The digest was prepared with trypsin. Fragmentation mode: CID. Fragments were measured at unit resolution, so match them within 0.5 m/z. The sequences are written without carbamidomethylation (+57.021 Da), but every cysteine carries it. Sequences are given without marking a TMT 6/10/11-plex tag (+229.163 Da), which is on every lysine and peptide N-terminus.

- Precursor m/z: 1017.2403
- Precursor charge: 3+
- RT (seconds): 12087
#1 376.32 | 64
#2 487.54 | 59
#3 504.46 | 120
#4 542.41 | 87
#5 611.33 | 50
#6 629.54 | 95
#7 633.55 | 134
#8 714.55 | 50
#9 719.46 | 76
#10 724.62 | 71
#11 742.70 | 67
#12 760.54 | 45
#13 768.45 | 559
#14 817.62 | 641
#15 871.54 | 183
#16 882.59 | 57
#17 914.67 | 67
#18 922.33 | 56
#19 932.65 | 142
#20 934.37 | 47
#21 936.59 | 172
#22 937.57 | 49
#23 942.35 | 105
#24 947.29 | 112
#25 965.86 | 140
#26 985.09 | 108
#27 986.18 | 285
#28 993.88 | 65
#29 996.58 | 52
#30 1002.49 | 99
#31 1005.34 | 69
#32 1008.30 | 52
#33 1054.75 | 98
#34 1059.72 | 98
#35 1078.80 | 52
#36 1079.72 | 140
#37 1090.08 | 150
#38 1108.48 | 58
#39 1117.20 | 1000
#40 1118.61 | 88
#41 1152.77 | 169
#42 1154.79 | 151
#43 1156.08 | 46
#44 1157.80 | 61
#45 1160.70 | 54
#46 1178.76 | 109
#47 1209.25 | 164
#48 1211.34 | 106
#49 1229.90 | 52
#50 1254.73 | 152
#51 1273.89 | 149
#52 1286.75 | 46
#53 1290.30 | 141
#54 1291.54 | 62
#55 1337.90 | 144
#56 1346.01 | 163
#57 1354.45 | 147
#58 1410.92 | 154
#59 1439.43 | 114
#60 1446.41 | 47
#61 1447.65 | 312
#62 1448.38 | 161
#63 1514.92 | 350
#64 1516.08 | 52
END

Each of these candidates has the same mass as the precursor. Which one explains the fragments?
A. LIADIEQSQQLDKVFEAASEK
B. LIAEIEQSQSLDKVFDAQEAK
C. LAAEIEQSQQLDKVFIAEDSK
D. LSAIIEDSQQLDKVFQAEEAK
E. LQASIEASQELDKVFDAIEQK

LQASIEASQELDKVFDAIEQK, listed as E. Matching b and y ions: 4 for A, 3 for B, 4 for C, 5 for D and 33 for E.

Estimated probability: 0.99
Peak annotations:
* 376.32 = y1
* 504.46 = y2
* 542.41 = b3
* 629.54 = b4
* 633.55 = y3
* 714.55 = a5
* 724.62 = b5-H2O
* 742.70 = b5
* 768.45 = y9^2+
* 817.62 = y5
* 871.54 = b6
* 882.59 = y11^2+
* 932.65 = y6
* 936.59 = b13^2+
* 947.29 = y12^2+
* 986.18 = b14^2+
* 1054.75 = y14^2+
* 1059.72 = b15^2+
* 1079.72 = y7
* 1090.08 = y15^2+
* 1117.20 = b16^2+
* 1152.77 = b17^2+
* 1154.79 = y16^2+
* 1157.80 = b9
* 1160.70 = y8-H2O
* 1178.76 = y8
* 1209.25 = b18^2+
* 1211.34 = y17^2+
* 1254.73 = y18^2+
* 1273.89 = b19^2+
* 1286.75 = b10
* 1290.30 = y19^2+
* 1337.90 = b20^2+
* 1354.45 = y20^2+
* 1514.92 = b12
* 1516.08 = b12 isotope